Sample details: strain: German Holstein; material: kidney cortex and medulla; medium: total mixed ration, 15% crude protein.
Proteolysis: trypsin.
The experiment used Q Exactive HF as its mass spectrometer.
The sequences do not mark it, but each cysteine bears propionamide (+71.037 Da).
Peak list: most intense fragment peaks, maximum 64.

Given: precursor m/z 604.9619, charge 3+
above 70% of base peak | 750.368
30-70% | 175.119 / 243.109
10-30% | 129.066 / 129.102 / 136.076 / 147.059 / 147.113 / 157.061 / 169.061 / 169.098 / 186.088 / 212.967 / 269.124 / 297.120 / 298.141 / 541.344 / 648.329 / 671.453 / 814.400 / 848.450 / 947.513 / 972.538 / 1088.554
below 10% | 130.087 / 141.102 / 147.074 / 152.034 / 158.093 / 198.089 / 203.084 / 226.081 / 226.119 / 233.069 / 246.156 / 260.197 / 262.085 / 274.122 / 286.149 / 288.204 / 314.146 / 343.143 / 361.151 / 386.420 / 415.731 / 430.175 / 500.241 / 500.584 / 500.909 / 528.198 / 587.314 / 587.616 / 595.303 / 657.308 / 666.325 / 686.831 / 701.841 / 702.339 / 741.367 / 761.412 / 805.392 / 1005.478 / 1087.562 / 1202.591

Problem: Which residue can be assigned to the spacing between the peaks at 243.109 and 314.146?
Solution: The match is alanine (A): gap 71.037, residue mass 71.037.

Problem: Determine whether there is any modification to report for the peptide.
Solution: Modifications to report: none.

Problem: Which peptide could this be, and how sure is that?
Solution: GQGAPAEDDGEDVRGVLK [firm]

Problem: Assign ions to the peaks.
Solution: 129.066 [internal GA], 129.102 [y1-18], 130.087 [y1-17], 141.102 [internal AP-28], 147.113 [y1], 158.093 [a2], 169.061 [b2-17], 169.098 [internal AP], 186.088 [b2], 226.081 [b3-17], 226.119 [internal GAP], 243.109 [b3], 260.197 [y2], 286.149 [a4], 297.120 [b4-17], 298.141 [internal PAE], 314.146 [b4], 666.325 [y12^2], 671.453 [y6], 701.841 [y13^2], 702.339 [y13^2 iso1], 741.367 [y14-18^2], 750.368 [y14^2], 805.392 [y16-18^2], 814.400 [y16^2], 972.538 [y9], 1087.562 [y10], 1202.591 [y11]

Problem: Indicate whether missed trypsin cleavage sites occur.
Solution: Number missed: 1, directly after R14.